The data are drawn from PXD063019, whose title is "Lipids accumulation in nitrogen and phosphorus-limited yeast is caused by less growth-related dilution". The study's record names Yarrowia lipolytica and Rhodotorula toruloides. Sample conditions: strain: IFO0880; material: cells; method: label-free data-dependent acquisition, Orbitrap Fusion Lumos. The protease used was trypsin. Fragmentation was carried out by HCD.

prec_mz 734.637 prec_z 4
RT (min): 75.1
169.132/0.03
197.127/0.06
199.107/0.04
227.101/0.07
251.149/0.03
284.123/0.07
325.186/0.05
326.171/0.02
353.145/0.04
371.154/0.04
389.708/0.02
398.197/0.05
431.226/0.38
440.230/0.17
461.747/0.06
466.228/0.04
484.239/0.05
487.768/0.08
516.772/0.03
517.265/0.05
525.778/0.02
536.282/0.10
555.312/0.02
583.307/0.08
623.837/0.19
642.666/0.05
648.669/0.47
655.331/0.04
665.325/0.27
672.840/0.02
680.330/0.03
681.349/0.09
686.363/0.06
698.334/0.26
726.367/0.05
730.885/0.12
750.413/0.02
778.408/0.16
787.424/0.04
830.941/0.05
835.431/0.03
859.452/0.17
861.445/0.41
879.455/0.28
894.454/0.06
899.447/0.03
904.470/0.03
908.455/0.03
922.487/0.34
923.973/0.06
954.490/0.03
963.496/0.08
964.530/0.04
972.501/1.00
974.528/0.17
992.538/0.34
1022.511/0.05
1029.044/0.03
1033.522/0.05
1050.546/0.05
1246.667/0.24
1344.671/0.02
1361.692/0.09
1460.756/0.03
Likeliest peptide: HLEGVEITLPEGSLVDPVQPVAHFSHK - 99%
Calculated monoisotopic mass: 2934.5240 Da | Matched intensity: 89% | Bonds covered: 17 of 26 | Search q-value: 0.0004 | Source protein: BY PROTMAP: gi|342320440|gb|EGU12380.1| Proteophosphoglycan ppg4 [Rhodotorula glutinis ATCC 204091] (FGENESH: predicted gene_7.350, A0A0K3CEF7) | Neutral mass: 2934.519 Da | Order not fixed by the main ion series: H1-L2, E3-V5, P17-V18, P20-V21, H23-K27
Fragment annotation:
972.501,y18^2
648.669,y18^3
861.445,b8-H2O
431.226,b8-H2O^2
922.487,y8
992.538,b9
879.455,b8
665.325,b6
1246.667,y11
623.837,y11^2
974.528,b9-H2O
440.230,b8^2
859.452,y16^2
778.408,b7
730.885,y13^2
536.282,b5
1361.692,y12
681.349,y12^2
963.496,y18-H2O^2
487.768,b9-H2O^2
583.307,int PEGSLV
284.123,int PEG
227.101,int PE
686.363,y19^3
923.973,y17^2
461.747,y8^2
197.127,int PV
1033.522,y9-NH3
726.367,y6
517.265,y9-NH3^2
1050.546,y9
325.186,int PVQ
830.941,y15^2
484.239,int PEGSL
371.154,int PEGS
787.424,y14^2
655.331,y5
199.107,int PE-CO
1029.044,y19^2
516.772,y9-H2O^2
1460.756,y13
169.132,int PV-CO
251.149,b2
904.470,y8-H2O
389.708,b7^2
1344.671,b13-H2O
672.840,b13-H2O^2
525.778,y9^2
750.413,a7